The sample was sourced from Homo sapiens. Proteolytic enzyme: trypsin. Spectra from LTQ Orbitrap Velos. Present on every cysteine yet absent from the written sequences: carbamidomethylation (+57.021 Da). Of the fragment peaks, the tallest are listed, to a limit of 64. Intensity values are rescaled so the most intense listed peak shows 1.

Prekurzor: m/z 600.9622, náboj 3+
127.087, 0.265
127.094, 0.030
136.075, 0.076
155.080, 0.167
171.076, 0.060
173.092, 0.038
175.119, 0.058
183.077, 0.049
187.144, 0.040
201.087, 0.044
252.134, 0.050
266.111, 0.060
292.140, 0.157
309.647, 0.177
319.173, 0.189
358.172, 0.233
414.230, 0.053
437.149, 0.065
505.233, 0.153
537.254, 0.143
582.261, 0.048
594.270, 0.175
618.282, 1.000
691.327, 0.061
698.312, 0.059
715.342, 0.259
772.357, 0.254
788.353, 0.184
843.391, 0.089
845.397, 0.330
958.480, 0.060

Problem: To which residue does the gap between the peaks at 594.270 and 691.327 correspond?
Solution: The peaks are 97.057 apart, matching proline (P) with residue mass 97.053.

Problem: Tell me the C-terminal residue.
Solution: It is arginine (R).

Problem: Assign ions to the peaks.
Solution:
- y1 +R, 175.119
- y3 +SG, 319.173
- y5 +GE, 505.233
- y6 +P(+15.99), 618.282
- y6++, 309.647
- y7 +P, 715.342
- y7++, 358.172
- y8 +G, 772.357
- y9 +A, 843.391
- b2 +GP, 155.080
- b3 +P, 252.134
- b6 +GPM, 537.254
- b7 +G, 594.270
- b8 +P, 691.327
- b10 +PG, 845.397
- b11 +L, 958.480
- y7-NH3, 698.312
- a2, 127.087
- internal-P(+15.99)G, 171.076

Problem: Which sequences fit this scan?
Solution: GPPGPMGPPGLAGPP(+15.99)GESGR (90%)

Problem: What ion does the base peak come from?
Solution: Peak m/z 618.282 -> y6: the last 6 residues (PGESGR), charge 1+.

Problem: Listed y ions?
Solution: y1, y3, y5, y6, y7, y8 and y9.

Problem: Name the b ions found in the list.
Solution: b2, b3, b6, b7, b8, b10 and b11.